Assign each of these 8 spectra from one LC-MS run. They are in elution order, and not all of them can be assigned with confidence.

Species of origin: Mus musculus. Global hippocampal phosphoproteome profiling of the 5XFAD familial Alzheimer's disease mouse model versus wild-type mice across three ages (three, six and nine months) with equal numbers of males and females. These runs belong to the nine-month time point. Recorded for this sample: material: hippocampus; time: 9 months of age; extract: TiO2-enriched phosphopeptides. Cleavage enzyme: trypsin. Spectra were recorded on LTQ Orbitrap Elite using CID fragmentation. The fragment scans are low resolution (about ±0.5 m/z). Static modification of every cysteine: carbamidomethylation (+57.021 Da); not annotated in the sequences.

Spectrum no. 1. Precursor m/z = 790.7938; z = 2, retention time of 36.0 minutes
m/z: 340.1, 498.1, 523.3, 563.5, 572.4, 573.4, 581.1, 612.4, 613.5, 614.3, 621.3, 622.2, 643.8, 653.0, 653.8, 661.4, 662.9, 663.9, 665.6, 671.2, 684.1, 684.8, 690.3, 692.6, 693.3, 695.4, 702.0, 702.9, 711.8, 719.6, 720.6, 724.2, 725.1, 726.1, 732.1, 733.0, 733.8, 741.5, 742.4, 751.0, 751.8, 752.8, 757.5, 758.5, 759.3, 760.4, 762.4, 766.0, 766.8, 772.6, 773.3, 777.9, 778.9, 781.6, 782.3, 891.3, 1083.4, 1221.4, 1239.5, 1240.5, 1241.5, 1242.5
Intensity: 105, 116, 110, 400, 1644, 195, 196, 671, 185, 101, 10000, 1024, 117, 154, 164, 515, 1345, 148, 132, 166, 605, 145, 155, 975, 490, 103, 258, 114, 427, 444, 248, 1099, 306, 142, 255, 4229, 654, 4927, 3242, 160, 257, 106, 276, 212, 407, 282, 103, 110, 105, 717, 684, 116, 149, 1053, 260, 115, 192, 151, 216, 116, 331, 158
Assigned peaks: 572.4 [y10-H3PO4++] | 612.4 [y10-H2O++] | 621.3 [y10++] | 662.9 [y11-H3PO4++] | 711.8 [y11++] | 724.2 [y6] | 725.1 [y6 isotope] | 741.5 [prec-H3PO4++] | 759.3 [b7-H3PO4] | 781.6 [prec-H2O++] | 1239.5 [b11-H3PO4] | 1240.5 [b11-H3PO4 isotope] | 1241.5 [y10] | 1242.5 [y10 isotope]
Sequence: GTT[+79.9663]PPRS[+79.9663]PESS[+79.9663]PK, 75% / GTT[+79.9663]PPRS[+79.9663]PES[+79.9663]SPK, 25%
These differ only in where the modification sits.

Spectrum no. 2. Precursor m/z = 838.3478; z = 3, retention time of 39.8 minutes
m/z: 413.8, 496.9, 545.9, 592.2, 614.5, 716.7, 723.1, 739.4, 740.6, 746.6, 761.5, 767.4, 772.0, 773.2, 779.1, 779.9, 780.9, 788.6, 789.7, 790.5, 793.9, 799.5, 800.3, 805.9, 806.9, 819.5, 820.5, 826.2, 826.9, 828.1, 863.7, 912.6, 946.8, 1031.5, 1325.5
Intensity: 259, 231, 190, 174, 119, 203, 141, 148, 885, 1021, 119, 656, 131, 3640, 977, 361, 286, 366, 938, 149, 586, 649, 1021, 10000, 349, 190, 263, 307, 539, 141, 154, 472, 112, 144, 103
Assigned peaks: none made
Sequence: no confident match

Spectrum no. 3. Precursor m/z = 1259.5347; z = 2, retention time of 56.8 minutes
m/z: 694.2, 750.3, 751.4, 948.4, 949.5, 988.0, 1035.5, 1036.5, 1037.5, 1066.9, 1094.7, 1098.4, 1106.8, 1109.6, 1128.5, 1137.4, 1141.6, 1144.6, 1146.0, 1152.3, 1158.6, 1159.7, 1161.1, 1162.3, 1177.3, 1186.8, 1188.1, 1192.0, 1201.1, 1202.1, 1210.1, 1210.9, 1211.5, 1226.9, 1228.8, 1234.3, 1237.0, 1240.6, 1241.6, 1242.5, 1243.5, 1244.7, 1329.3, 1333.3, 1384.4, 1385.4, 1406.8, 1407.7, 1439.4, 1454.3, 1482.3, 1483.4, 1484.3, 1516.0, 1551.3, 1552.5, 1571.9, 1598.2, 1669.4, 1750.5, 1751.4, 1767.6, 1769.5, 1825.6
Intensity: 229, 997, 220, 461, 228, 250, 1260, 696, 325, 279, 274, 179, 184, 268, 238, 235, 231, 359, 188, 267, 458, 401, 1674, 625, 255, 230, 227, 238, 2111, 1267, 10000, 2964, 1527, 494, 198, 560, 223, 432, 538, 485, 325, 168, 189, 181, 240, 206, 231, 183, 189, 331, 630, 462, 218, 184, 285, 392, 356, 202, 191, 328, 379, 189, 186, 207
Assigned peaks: 750.3 [y7] | 751.4 [y7 isotope] | 948.4 [y9] | 949.5 [y9 isotope] | 1035.5 [y10] | 1036.5 [y10 isotope] | 1158.6 [y20++] | 1210.1 [prec-H3PO4++] | 1384.4 [b12-H3PO4] | 1385.4 [b12-H3PO4 isotope] | 1482.3 [b12] | 1483.4 [b12 isotope] | 1551.3 [b13-H2O] | 1552.5 [b13-NH3] | 1669.4 [b15-H3PO4] | 1750.5 [b15-NH3] | 1751.4 [b15-NH3 isotope] | 1767.6 [b15] | 1825.6 [y16]
Sequence: SNSQCDS[+79.9663]HDEEISPTPPNPVVK selected as M+1, 50% / SNS[+79.9663]QCDSHDEEISPTPPNPVVK selected as M+1, 35% / something else, 15%
These differ only in where the modification sits.

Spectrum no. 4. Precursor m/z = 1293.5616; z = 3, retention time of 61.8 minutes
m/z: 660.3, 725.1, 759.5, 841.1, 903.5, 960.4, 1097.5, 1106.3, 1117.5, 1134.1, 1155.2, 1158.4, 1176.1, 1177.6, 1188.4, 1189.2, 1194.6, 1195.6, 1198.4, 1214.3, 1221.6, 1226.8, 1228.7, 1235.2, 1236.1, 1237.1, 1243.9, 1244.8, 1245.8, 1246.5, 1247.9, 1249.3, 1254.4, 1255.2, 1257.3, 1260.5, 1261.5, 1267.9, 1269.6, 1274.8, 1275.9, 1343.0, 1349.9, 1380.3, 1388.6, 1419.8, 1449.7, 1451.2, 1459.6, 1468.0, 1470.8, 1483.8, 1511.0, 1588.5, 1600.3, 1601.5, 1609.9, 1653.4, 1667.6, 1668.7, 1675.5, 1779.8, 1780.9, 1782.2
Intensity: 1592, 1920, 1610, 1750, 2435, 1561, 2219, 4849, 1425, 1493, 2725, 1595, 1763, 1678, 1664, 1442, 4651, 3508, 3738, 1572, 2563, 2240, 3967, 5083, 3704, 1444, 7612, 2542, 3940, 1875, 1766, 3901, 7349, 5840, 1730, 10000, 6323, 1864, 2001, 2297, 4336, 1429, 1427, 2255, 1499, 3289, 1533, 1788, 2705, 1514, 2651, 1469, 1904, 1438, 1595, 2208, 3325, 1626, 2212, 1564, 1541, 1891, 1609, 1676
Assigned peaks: none made
Sequence: unassigned

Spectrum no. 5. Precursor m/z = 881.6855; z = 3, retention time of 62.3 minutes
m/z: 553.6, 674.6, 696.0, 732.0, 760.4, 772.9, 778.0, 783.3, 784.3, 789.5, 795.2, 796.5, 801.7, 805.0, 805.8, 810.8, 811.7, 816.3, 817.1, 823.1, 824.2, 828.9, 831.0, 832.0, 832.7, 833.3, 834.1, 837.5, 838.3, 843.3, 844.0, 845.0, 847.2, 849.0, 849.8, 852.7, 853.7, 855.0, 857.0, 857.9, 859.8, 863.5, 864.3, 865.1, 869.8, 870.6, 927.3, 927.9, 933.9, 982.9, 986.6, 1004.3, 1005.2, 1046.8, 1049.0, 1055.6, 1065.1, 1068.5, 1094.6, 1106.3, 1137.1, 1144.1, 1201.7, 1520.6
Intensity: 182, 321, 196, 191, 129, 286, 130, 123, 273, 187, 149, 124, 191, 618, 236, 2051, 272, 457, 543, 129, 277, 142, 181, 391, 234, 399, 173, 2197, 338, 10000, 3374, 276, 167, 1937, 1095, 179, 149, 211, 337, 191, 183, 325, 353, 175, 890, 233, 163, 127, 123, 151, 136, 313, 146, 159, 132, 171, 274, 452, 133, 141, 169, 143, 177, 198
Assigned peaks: 674.6 [y10++] | 805.0 [y13-H3PO4++] | 844.0 [b13-H2O++] | 849.0 [prec-H3PO4+++]
Sequence: QLEYQQFEDDKLS[+79.9663]QRSSS[+79.9663]S[+79.9663]K, 10% / QLEYQQFEDDKLS[+79.9663]QRSS[+79.9663]SS[+79.9663]K, 10% / QLEYQQFEDDKLS[+79.9663]QRS[+79.9663]SSS[+79.9663]K, 10% / QLEYQQFEDDKLS[+79.9663]QRSS[+79.9663]S[+79.9663]SK, 10% / something else, 60%
These differ only in where the modification sits.

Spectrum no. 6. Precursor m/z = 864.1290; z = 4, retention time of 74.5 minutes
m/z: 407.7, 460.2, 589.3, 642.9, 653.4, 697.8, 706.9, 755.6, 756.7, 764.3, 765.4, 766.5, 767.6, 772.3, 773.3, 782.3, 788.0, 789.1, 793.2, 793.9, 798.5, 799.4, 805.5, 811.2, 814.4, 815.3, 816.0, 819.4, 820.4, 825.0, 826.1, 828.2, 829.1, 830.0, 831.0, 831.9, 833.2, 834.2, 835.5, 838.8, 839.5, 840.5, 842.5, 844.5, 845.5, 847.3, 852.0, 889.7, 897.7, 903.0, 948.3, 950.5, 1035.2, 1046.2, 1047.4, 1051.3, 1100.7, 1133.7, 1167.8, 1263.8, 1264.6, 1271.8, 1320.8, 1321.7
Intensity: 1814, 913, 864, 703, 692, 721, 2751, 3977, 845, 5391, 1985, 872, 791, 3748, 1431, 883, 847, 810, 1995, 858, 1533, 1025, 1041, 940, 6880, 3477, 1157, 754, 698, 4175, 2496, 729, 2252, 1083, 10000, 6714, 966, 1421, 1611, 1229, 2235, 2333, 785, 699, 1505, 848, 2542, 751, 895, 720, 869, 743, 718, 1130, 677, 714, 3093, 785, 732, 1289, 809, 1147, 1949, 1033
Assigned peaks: 460.2 [y4] | 589.3 [y5] | 764.3 [b8-H3PO4] | 765.4 [b8-H3PO4 isotope] | 814.4 [y7] | 815.3 [y7 isotope] | 1100.7 [y19++] | 1271.8 [b23-H3PO4++] | 1320.8 [b23++]
Sequence: S[+79.9663]PPDQSAVPNT[+79.9663]PPST[+79.9663]PVKLEEDLPQEPTSR, 40% / S[+79.9663]PPDQSAVPNT[+79.9663]PPS[+79.9663]TPVKLEEDLPQEPTSR, 20% / SPPDQS[+79.9663]AVPNT[+79.9663]PPST[+79.9663]PVKLEEDLPQEPTSR, 10% / SPPDQS[+79.9663]AVPNT[+79.9663]PPS[+79.9663]TPVKLEEDLPQEPTSR, 5% / something else, 25%
These differ only in where the modification sits.

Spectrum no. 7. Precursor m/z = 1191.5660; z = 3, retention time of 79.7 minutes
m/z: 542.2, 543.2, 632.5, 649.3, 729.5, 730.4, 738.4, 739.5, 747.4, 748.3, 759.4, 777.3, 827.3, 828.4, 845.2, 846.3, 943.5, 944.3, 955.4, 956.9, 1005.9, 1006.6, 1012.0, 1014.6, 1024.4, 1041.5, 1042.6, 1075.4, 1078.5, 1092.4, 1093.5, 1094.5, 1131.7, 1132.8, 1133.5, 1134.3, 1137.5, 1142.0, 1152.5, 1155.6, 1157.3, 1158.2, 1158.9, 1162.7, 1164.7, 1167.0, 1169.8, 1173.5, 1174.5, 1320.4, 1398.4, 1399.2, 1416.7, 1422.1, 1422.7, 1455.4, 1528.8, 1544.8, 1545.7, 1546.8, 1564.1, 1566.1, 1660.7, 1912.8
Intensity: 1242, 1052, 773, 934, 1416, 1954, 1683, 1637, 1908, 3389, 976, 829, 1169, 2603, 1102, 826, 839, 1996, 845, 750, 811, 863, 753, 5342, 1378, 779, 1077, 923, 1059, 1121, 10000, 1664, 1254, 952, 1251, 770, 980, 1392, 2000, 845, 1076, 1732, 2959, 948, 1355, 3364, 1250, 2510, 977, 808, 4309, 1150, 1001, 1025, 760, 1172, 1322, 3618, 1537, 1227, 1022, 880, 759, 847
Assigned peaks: 729.5 [y7] | 759.4 [b8-H2O] | 777.3 [b8] | 1014.6 [y19++] | 1078.5 [y20++] | 1131.7 [y11] | 1132.8 [y11 isotope] | 1158.9 [prec-H3PO4+++] | 1169.8 [y22-H2O++] | 1398.4 [y26++] | 1416.7 [b14] | 1422.1 [b27++] | 1544.8 [b15] | 1545.7 [b15 isotope] | 1564.1 [b30++] | 1566.1 [y29++] | 1660.7 [y16-H3PO4]
Sequence: SSPGLYTAPVQDSLQPTAVS[+79.9663]PTYSSDISPVSPSR selected as M+1, 40% / SSPGLYTAPVQDSLQPTAVSPTY[+79.9663]SSDISPVSPSR selected as M+1, 10% / something else, 50%
These differ only in where the modification sits.

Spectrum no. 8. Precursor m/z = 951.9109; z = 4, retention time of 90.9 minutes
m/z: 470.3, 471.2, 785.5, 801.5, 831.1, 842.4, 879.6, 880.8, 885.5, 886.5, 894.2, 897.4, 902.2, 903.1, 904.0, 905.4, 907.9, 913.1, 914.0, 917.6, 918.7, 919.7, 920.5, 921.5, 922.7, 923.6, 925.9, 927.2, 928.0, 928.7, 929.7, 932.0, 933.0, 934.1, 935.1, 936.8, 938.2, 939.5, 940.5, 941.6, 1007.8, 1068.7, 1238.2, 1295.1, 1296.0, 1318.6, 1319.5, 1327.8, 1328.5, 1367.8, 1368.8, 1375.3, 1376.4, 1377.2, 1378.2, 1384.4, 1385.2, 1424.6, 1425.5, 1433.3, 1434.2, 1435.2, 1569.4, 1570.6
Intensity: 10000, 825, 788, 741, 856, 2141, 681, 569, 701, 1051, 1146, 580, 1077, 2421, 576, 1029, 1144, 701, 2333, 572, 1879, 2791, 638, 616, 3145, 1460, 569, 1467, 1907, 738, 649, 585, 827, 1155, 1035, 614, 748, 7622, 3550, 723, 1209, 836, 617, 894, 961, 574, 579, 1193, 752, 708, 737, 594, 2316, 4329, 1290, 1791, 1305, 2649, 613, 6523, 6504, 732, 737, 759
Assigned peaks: 470.3 [y9++] | 842.4 [y8] | 927.2 [prec-H3PO4++++] | 939.5 [y9] | 940.5 [y9 isotope] | 1295.1 [b24++] | 1327.8 [b25-H3PO4++] | 1376.4 [b25++] | 1384.4 [b26-H3PO4++] | 1433.3 [b26++]
Sequence: GHDLS[+79.9663]PLASDILTNTS[+79.9663]GSMDEGDDYLPPTTPAVEK selected as M+1, 10% / GHDLS[+79.9663]PLASDILTNTSGS[+79.9663]MDEGDDYLPPTTPAVEK selected as M+1, 10% / GHDLS[+79.9663]PLAS[+79.9663]DILTNTSGSMDEGDDYLPPTTPAVEK selected as M+1, 10% / GHDLS[+79.9663]PLASDILTNTSGSMDEGDDY[+79.9663]LPPTTPAVEK selected as M+1, 5% / something else, 65%
These differ only in where the modification sits.